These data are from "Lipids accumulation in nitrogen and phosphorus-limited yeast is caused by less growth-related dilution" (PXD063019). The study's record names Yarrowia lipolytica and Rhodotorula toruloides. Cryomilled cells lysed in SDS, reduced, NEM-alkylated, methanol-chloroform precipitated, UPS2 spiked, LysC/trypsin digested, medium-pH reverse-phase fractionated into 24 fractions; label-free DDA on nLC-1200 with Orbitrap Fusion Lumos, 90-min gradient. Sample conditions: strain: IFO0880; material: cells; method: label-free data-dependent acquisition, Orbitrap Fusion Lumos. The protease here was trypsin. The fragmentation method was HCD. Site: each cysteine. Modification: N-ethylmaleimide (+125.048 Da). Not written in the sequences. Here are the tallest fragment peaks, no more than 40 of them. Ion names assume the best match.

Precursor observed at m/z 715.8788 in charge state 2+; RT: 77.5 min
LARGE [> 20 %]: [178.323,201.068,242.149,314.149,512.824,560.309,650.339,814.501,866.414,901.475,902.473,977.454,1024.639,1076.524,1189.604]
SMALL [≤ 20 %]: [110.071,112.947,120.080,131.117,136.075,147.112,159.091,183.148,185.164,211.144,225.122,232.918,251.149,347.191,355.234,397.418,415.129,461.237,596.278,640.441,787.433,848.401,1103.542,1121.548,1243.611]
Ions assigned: y1 at 147.11 | y8 at 977.45 | y9 at 1076.52 | y10 at 1189.60 | b2 at 242.15 | b3 at 355.23 | b2-NH3 at 225.12 | W immonium at 159.09
Peptide matches:
1. IQLVDDWEAITK - 90%
Modified residues: none | Elemental formula: C65H103N15O21 | Calculated mass: 1429.7453 Da | Explained intensity: 33% | Cleavages seen: 4 of 11 | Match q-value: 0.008 | Neutral mass: 1429.743 Da | Order taken from the database: I1-Q2, D5-T11